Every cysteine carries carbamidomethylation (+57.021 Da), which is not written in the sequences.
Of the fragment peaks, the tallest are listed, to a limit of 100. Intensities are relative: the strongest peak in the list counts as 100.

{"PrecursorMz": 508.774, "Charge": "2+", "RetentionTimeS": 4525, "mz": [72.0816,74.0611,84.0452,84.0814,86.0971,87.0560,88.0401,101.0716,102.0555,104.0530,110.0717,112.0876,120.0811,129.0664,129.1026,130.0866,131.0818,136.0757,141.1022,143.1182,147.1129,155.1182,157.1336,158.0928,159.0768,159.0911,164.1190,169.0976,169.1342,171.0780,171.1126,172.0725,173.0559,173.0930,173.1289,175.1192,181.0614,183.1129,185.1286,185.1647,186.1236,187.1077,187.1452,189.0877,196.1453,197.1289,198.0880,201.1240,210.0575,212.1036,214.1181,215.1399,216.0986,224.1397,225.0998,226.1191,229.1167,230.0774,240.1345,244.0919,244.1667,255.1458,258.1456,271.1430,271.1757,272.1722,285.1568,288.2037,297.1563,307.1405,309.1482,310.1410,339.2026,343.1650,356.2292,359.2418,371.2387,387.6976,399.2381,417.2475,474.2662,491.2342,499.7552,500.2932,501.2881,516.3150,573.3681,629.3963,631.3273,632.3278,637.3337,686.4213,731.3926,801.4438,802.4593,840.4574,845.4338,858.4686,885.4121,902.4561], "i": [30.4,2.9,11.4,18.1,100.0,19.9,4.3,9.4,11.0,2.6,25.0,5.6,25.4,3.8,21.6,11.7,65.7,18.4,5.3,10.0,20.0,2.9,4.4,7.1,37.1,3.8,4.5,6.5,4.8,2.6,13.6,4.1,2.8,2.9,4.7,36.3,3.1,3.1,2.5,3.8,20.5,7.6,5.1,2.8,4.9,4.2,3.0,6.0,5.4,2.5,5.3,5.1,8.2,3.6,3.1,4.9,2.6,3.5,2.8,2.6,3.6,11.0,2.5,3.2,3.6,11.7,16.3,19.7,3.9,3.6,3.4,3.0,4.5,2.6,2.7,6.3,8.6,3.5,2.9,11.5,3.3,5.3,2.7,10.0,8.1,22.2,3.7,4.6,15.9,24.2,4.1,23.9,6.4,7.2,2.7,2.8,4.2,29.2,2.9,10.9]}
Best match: SAGDGLVELR
Match probability: 99%
Could also be: n/a
PTMs: none | Formula: C42H73N13O16 | Theoretical neutral mass: 1015.5298 Da | Explained intensity: 50% | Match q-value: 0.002 | Source protein: Mitochondrial prohibitin complex protein 1 (phb-1, Q9BKU4) | Protein positions: 233-242 | Protein's organism: Caenorhabditis elegans | Cleavage: one end was not made by the enzyme | Residues whose order the peaks leave open: S1-A2
Assignments: 175.12 -> y1 | 288.20 -> y2 | 417.25 -> y3 | 516.32 -> y4 | 629.40 -> y5 | 686.42 -> y6 | 801.44 -> y7 | 858.47 -> y8 | 159.08 -> b2 | 216.10 -> b3 | 158.09 -> y1-NH3 | 271.18 -> y2-NH3 | 399.24 -> y3-H2O | 840.46 -> y8-H2O | 198.09 -> b3-H2O | 131.08 -> a2 | 101.07 -> internal AG-CO | 129.07 -> internal AG | 143.12 -> internal GL-CO | 171.11 -> internal GL | 173.06 -> internal GD | 201.12 -> internal VE-CO | 229.12 -> internal VE | 230.08 -> internal GDG | 244.09 -> internal AGD | 343.17 -> internal GDGL | 72.08 -> V immonium | 84.05 -> E-H2O immonium | 86.10 -> L/I immonium | 88.04 -> D immonium | 102.06 -> E immonium | 112.09 -> R-NH3 immonium

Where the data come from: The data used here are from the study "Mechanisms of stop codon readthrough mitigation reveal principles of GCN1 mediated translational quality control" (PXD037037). Species in the dataset: Caenorhabditis elegans and Homo sapiens. Enzyme used for proteolysis: trypsin. The measurements used Q Exactive HF as the mass spectrometer and HCD for fragmentation.